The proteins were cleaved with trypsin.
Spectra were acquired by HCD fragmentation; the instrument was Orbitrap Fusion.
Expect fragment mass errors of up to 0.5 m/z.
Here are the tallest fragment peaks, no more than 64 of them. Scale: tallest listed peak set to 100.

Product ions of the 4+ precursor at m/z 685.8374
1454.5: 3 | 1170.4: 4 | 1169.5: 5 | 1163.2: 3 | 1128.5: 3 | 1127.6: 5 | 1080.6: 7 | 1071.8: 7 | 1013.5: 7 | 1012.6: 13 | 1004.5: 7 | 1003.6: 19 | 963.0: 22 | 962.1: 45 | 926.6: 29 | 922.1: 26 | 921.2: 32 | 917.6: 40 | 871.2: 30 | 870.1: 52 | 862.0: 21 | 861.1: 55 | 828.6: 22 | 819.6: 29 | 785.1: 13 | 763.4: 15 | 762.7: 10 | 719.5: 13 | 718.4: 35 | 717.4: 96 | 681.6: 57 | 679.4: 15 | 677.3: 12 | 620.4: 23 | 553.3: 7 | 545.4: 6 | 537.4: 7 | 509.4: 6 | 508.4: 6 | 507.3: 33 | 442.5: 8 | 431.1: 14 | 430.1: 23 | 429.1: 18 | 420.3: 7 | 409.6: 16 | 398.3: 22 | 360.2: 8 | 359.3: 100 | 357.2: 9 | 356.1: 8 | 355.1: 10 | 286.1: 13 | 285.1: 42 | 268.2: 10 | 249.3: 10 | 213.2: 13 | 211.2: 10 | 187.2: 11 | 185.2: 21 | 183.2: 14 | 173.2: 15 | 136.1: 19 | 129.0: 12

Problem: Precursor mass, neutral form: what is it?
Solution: That works out to 2739.320 Da: (m/z − 1.00728) × 4.

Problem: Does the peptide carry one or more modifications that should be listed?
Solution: No modification to report.

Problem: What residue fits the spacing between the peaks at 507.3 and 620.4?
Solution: Between the peaks lies a gap of 113.1, matching leucine or isoleucine (L/I), for which the residue mass is 113.1.

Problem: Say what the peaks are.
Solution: {"y7^2": 359.3, "y7": 717.4, "precursor-H2O^4": 681.6, "b14-H2O^2": 861.1, "b14^2": 870.1, "b16^2": 962.1, "b2": 285.1, "b7 or b15-H2O^2": 917.6, "y7 M+1": 718.4, "y5": 507.3, "b13^2 or y22^3": 819.6, "b15^2": 926.6, "y6": 620.4, "b3": 398.3, "imm Y": 136.1, "b17-H2O^2": 1003.6, "b17^2": 1012.6, "y1-H2O": 129.0, "b12^2": 762.7, "b8": 1080.6, "y4": 420.3, "y5 M+1": 508.4, "b4": 545.4, "y21-H2O^2": 1163.2}

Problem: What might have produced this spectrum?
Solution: FHLFENEYYSHGITLATPLSGSEK
Certainty: secure
Could also be: none close